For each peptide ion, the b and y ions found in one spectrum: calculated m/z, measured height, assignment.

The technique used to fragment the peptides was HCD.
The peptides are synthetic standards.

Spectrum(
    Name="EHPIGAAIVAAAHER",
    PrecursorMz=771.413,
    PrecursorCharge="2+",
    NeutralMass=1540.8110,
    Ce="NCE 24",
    peak_list=[(1275.7168, 0.62, "y13"), (1065.5800, 0.19, "y11"), (937.5214, 0.10, "y9"), (866.4843, 0.10, "y8"), (753.4002, 0.14, "y7"), (706.8915, 0.10, "y14++"), (654.3318, 0.10, "y6"), (638.3621, 1.00, "y13++"), (477.2456, 0.10, "b4"), (267.1088, 0.71, "b2")]
)

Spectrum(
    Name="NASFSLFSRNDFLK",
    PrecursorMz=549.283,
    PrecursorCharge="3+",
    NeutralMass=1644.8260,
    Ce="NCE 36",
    peak_list=[(1226.6528, 0.35, "y10"), (1139.6207, 0.16, "y9"), (1026.5367, 0.60, "y8"), (879.4683, 0.37, "y7"), (766.3988, 0.11, "y13++"), (730.8802, 0.35, "y12++"), (687.3643, 0.40, "y11++"), (620.2913, 0.39, "b11++"), (613.8300, 0.77, "y10++"), (570.3140, 0.35, "y9++"), (522.2922, 0.03, "y4"), (513.7720, 0.34, "y8++"), (440.2378, 0.05, "y7++"), (407.2653, 0.32, "y3"), (273.1194, 0.05, "b3"), (260.1969, 0.45, "y2"), (186.0873, 0.59, "b2"), (147.1128, 1.00, "y1")]
)

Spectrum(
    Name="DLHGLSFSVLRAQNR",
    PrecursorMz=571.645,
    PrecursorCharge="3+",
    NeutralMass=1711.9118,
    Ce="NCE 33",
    peak_list=[(742.9077, 0.16, "y13++"), (674.3782, 1.00, "y12++"), (645.8675, 0.14, "y11++"), (589.3254, 0.15, "y10++"), (545.8094, 0.03, "y9++"), (536.2827, 0.01, "b5"), (488.2576, 0.03, "y4"), (423.1987, 0.03, "b4"), (366.1772, 0.11, "b3"), (175.1190, 0.03, "y1")]
)

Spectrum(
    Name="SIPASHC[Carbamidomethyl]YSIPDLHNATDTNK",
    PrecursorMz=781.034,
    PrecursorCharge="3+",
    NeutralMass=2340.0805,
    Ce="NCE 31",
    peak_list=[(1225.5808, 0.87, "y11"), (1128.5280, 0.18, "y10"), (1070.9895, 0.57, "y19++"), (986.9445, 0.21, "y17++"), (916.3982, 0.46, "b8"), (900.4170, 0.19, "y8"), (763.3581, 1.00, "y7"), (649.3151, 0.12, "y6"), (613.2940, 0.76, "y11++"), (507.2542, 0.75, "y9++"), (477.2303, 0.10, "y4"), (450.7121, 0.18, "y8++"), (362.2034, 0.21, "y3"), (261.1557, 0.16, "y2"), (201.1234, 0.15, "b2"), (147.1128, 0.19, "y1")]
)

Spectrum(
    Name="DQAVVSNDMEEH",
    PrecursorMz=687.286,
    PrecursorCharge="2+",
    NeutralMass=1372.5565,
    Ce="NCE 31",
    peak_list=[(1130.4783, 0.21, "y10"), (1059.4412, 0.20, "y9"), (960.3727, 0.66, "y8"), (861.3043, 0.46, "y7"), (774.2723, 0.10, "y6"), (660.2294, 0.06, "y5"), (545.2025, 0.08, "y4"), (513.2667, 0.03, "b5"), (414.1983, 0.23, "b4"), (315.1299, 1.00, "b3"), (285.1194, 0.09, "y2"), (244.0928, 0.80, "b2"), (156.0768, 0.14, "y1")]
)

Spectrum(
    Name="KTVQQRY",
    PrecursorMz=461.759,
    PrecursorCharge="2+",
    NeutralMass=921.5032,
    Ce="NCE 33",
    peak_list=[(794.4155, 0.01, "y6"), (693.3679, 1.00, "y5"), (594.2994, 0.45, "y4"), (466.2408, 0.09, "y3"), (371.2219, 0.02, "b6++"), (338.1823, 0.03, "y2"), (329.2183, 0.10, "b3"), (230.1499, 0.19, "b2"), (182.0812, 0.02, "y1")]
)

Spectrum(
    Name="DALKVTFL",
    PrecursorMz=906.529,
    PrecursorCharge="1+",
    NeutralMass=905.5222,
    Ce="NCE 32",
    peak_list=[(791.5026, 0.01, "y7"), (775.4349, 0.14, "b7"), (720.4655, 0.04, "y6"), (628.3665, 0.37, "b6"), (607.3813, 0.20, "y5"), (527.3188, 1.00, "b5"), (479.2864, 0.01, "y4"), (428.2504, 0.27, "b4"), (380.2180, 0.02, "y3"), (300.1554, 0.36, "b3"), (279.1703, 0.05, "y2"), (187.0713, 0.20, "b2")]
)

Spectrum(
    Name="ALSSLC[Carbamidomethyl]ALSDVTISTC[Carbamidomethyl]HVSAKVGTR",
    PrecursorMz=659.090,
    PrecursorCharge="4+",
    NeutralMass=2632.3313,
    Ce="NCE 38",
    peak_list=[(1516.7900, 0.08, "y14"), (1415.7423, 0.11, "y13"), (1302.6583, 0.52, "y12"), (1114.5786, 0.29, "y10"), (1037.5009, 0.05, "b20++"), (1001.5229, 0.13, "y19++"), (966.0044, 0.08, "y18++"), (954.5479, 0.39, "y9"), (909.4623, 0.27, "y17++"), (865.9464, 0.13, "y16++"), (817.4890, 0.53, "y8"), (808.4329, 0.16, "y15++"), (758.8987, 0.47, "y14++"), (718.4206, 1.00, "y7"), (708.3748, 0.31, "y13++"), (703.3444, 0.13, "b7"), (651.8328, 0.87, "y12++"), (632.3073, 0.08, "b6"), (631.3886, 0.17, "y6"), (608.3168, 0.24, "y11++"), (560.3515, 0.20, "y5"), (557.7929, 0.36, "y10++"), (477.7776, 0.26, "y9++"), (432.2565, 0.27, "y4"), (359.1925, 0.07, "b4"), (333.1881, 0.36, "y3"), (276.1666, 0.06, "y2"), (272.1605, 0.16, "b3"), (185.1284, 0.51, "b2"), (175.1190, 0.51, "y1")]
)

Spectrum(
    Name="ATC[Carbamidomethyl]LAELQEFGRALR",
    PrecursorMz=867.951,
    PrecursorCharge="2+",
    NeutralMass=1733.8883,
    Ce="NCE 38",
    peak_list=[(1562.8108, 0.02, "y13"), (1560.7839, 0.07, "b14"), (1447.6998, 0.04, "b13"), (1402.7802, 0.04, "y12"), (1376.6627, 0.06, "b12"), (1289.6960, 0.14, "y11"), (1218.6589, 0.13, "y10"), (1089.6163, 0.15, "y9"), (976.5323, 0.12, "y8"), (848.4737, 0.09, "y7"), (832.4329, 0.19, "y14++"), (781.9090, 0.24, "y13++"), (759.3705, 0.03, "b7"), (719.4311, 0.18, "y6"), (701.8937, 0.15, "y12++"), (646.2865, 0.12, "b6"), (645.3517, 0.14, "y11++"), (609.8331, 0.08, "y10++"), (572.3627, 0.06, "y5"), (545.3118, 0.46, "y9++"), (517.2439, 0.17, "b5"), (488.7698, 0.06, "y8++"), (446.2068, 0.31, "b4"), (424.7405, 0.03, "y7++"), (359.2401, 0.23, "y3"), (333.1227, 0.62, "b3"), (288.2030, 0.09, "y2"), (175.1190, 1.00, "y1"), (173.0921, 0.15, "b2")]
)

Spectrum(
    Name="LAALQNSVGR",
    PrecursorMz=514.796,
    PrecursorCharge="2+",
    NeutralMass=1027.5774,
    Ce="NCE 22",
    peak_list=[(915.5007, 0.14, "y9"), (854.4730, 0.01, "b9"), (844.4636, 0.77, "y8"), (797.4516, 0.04, "b8"), (773.4265, 0.44, "y7"), (698.3832, 0.02, "b7"), (660.3423, 1.00, "y6"), (611.3511, 0.05, "b6"), (532.2838, 0.63, "y5"), (497.3082, 0.17, "b5"), (458.2540, 0.24, "y9++"), (422.7354, 0.76, "y8++"), (418.2408, 0.18, "y4"), (387.2169, 0.17, "y7++"), (369.2496, 0.29, "b4"), (331.2088, 0.09, "y3"), (330.6748, 0.12, "y6++"), (256.1656, 0.72, "b3"), (232.1404, 0.22, "y2"), (185.1284, 0.79, "b2"), (175.1190, 0.05, "y1")]
)

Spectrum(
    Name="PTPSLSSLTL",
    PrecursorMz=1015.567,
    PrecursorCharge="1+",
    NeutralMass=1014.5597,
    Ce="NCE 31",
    peak_list=[(817.4666, 1.00, "y8"), (670.3406, 0.20, "b7"), (583.3086, 0.28, "b6"), (496.2766, 0.24, "b5"), (383.1925, 0.19, "b4"), (199.1077, 0.27, "b2")]
)